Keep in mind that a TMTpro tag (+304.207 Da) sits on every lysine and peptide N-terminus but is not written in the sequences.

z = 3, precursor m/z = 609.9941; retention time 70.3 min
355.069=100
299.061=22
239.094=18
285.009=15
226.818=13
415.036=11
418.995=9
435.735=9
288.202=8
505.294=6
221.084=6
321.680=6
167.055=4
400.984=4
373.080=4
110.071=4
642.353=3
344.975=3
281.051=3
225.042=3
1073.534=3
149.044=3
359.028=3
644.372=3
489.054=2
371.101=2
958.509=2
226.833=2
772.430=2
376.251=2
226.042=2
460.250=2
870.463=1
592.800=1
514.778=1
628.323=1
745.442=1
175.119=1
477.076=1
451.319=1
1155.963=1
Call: AEHIDWQAIGDIR
Match probability: 99%
Other possibilities: none close
Mods: only the fixed ones; Molecular formula: C75[13C]7H127N21[15N]2O24; Explained intensity: 19%; Cleavages seen: 11 of 12; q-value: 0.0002
Labelled peaks:
175.119,y1
288.202,y2
460.250,y4
644.372,y6
772.430,y7
958.509,y8
1073.534,y9
376.251,b1
505.294,b2
642.353,b3
321.680,b3²⁺
870.463,b5
435.735,b5²⁺
592.800,b7²⁺
628.323,b8²⁺
110.071,immonium H

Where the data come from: The sample was digested using trypsin. Which instrument? Orbitrap Fusion Lumos.